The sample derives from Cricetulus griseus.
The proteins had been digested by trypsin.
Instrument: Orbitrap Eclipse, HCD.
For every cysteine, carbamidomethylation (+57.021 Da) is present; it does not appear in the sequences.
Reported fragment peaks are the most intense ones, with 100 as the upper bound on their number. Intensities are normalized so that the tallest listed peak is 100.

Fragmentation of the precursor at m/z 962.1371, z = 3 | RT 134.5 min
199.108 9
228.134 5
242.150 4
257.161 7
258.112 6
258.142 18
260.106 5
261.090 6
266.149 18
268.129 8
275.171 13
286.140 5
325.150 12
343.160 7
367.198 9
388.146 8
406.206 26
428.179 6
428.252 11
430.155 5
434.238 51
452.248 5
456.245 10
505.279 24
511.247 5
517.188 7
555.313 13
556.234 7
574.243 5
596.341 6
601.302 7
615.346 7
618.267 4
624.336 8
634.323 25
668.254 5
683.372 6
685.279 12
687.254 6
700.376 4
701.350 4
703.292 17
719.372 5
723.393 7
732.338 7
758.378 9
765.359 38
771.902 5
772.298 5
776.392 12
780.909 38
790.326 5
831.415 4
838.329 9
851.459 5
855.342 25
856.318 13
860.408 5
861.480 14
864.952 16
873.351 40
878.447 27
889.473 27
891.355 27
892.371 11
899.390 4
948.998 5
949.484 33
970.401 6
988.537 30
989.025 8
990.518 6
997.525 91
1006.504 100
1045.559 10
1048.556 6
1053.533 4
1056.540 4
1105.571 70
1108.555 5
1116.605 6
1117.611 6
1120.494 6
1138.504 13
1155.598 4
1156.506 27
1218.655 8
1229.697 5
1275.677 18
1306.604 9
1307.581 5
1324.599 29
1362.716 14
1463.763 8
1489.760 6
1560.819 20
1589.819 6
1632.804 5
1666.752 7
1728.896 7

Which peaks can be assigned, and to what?
275.171 -> y2+, 406.206 -> y3+, 505.279 -> y4+, 634.323 -> y5+, 765.359 -> y6+, 878.447 -> y7+, 949.484 -> y8+, 1006.504 -> y9+, 1105.571 -> y10+, 1218.655 -> y11+, 1275.677 -> y12+, 1362.716 -> y13+, 1463.763 -> y14+, 1560.819 -> y15+, 780.909 -> y15++, 1728.896 -> y17+, 864.952 -> y17++, 948.998 -> y19++, 997.525 -> y20++, 574.243 -> b6+, 703.292 -> b7+, 790.326 -> b8+, 1156.506 -> b12+, 1324.599 -> b14+, 1666.752 -> b18+, 257.161 -> y2-H2O+, 258.142 -> y2-NH3+, 771.902 -> y15-H2O++, 428.179 -> b5-H2O+, 556.234 -> b6-H2O+, 685.279 -> b7-H2O+, 873.351 -> b9-H2O+, 970.401 -> b10-H2O+, 1138.504 -> b12-H2O+, 1307.581 -> b14-NH3+, 199.108 -> internal TP, 228.134 -> internal VGA, 242.150 -> internal GAL, 260.106 -> internal MQ, 261.090 -> internal ME, 266.149 -> internal PPA, 268.129 -> internal STP-H2O, 286.140 -> internal STP, 343.160 -> internal PTSG, 367.198 -> internal TPPA, 388.146 -> internal SDGQ, 430.155 -> internal DGQE, 434.238 -> internal PPAPA, 456.245 -> internal PTSGI, 511.247 -> internal PAPTSG, 555.313 -> internal PTSGIV

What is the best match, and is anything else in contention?
SVSDGQESTPPAPAPTSGIVGALMEVMQK
Conf.: 99%